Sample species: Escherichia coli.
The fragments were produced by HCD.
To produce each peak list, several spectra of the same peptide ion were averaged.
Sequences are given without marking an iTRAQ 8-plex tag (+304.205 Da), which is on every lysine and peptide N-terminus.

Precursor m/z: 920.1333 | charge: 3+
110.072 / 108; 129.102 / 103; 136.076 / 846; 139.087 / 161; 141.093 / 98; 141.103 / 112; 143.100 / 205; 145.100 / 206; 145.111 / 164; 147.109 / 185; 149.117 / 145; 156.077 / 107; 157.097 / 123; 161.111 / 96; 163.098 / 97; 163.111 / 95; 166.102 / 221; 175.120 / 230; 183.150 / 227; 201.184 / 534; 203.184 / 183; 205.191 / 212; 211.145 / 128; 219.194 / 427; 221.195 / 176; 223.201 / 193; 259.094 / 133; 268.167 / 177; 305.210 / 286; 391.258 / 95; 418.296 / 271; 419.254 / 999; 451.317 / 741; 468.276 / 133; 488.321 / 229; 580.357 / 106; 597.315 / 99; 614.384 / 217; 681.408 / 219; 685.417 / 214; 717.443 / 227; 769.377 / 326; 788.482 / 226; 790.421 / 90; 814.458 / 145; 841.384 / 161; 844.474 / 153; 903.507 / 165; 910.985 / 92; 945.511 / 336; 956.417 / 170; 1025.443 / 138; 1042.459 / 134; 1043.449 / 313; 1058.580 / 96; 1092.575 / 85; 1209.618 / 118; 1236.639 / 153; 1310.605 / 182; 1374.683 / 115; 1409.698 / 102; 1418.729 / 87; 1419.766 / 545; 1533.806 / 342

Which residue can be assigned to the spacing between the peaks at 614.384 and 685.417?
The residue matching the gap of 71.033 is alanine (A), residue mass 71.037.

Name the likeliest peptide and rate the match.
IADIADNGDANYYLMEAYK
Conf.: firm, 99%

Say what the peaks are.
Imm-Y at 136.076 | tag ion at 305.210 | b1 at 418.296 | y1 at 451.317 | y2 at 614.384 | y3 at 685.417 | b4 at 717.443 | b5 at 788.482 | y4 at 814.458 | b6 at 903.507 | y5 at 945.511 | y6 at 1058.580 | b11 at 1374.683

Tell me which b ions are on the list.
b1, b4, b5, b6 and b11.